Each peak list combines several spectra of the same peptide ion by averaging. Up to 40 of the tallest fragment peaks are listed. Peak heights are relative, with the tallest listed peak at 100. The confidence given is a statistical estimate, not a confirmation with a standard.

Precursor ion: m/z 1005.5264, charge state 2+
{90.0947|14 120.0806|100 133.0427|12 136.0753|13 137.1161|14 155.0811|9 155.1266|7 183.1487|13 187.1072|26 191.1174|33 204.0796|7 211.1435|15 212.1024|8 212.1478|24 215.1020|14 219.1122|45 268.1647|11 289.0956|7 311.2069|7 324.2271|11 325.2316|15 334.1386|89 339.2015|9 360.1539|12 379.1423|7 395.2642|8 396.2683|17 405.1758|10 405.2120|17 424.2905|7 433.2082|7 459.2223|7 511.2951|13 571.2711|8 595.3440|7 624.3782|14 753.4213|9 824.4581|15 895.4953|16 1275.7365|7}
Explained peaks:
y1 +K[+8.0142]	155.1266
y2 +G	212.1478
y3 +L	325.2316
y4 +A	396.2683
y5 +D	511.2951
y6 +L	624.3782
y7 +E	753.4213
y8 +A	824.4581
y9 +A	895.4953
y13	1275.7365
b2 +FA	219.1122
b3 +D	334.1386
b4 +V	433.2082
y1-H2O	137.1161
a2	191.1174
a4	405.2120
int GP	155.0811
int PL-CO	183.1487
int DV-CO	187.1072
int PL	211.1435
int DV	215.1020
int GPL	268.1647
int C[+57.0215]AG	289.0956
int PLL	324.2271
int AGPL	339.2015
int PLLA	395.2642
int PLLAAE	595.3440
imm. F	120.0806
imm. C(cam)	133.0427
Proposed peptide: FADVAC[+57.0215]AGPLLAAELDALGK[+8.0142]
How sure: 99%
PTMs: carbamidomethylation on C6 and a heavy SILAC label on K20 | Calculated monoisotopic mass: 2009.0383 Da | Taxon: Escherichia coli | Order taken from the database: F1-A2, A5-A7, G8-L11

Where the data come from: Sample organism: Escherichia coli. Ion dissociation was performed by HCD.